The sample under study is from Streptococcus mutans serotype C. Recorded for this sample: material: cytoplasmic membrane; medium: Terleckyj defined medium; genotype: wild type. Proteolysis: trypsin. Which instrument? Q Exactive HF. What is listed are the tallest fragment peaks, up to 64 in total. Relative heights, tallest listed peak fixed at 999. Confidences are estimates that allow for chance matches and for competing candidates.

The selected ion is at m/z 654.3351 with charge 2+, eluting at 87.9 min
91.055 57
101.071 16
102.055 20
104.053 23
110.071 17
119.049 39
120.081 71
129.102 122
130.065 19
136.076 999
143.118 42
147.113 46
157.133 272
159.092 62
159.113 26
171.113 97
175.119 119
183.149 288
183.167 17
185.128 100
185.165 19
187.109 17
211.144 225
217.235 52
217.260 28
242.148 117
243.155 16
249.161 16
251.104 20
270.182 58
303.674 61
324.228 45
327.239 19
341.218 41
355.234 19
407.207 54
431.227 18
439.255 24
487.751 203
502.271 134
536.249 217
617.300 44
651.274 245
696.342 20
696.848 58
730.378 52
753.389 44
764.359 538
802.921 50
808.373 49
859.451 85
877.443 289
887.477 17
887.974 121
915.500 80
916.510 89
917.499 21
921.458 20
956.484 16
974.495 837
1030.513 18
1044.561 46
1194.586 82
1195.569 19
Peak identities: y(1) at 175.119, y(3) at 407.207, y(4) at 536.249, y(5) at 651.274, y(6) at 764.359, y(7) at 877.443, y(8) at 974.495, y(8)(2+) at 487.751, y(10) at 1194.586, b(2) at 171.113, b(4) at 431.227, y(8)-H2O at 956.484, a(2) at 143.118, int PL-CO at 183.149, int PL at 211.144, int PLL at 324.228, int PLLD at 439.255, E immonium at 102.055, M immonium at 104.053, Y immonium at 136.076
Top candidate: LGYPLLDEMTR
Confidence: 0.99
Modified residues: none; Calculated mass: 1306.6591 Da; Precursor mass error: -2.7 ppm; Explained intensity: 65%; From protein: Glycine--tRNA ligase alpha subunit (glyQ, Q8CWY6); Residues: 286-296; Species: Streptococcus mutans; Residues the ladder does not order: M9-T10